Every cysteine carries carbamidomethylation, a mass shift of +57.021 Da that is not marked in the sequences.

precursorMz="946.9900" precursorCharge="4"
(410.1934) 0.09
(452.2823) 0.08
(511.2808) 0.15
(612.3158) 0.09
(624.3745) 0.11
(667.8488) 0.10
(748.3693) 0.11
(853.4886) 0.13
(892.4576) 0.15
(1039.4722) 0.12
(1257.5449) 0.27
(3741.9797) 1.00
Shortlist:
- TAPLGAISAAPWGSALILPISYTYIAM(ox)M(ox)GSGGLTDASK (prob. 60%)
Peak assignments: 511.2808 is b6, 612.3158 is int PWGSAL, 624.3745 is b7, 748.3693 is y8, 853.4886 is b10, 1039.4722 is y11, 1257.5449 is y13

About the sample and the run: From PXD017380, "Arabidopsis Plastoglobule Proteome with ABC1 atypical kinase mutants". Derived from Arabidopsis thaliana. Recorded for this sample: strain: Col-0; time: 2.5 weeks growth; medium: soil, 16 hour photoperiod. Protein cleavage by trypsin. Source instrument: Q Exactive.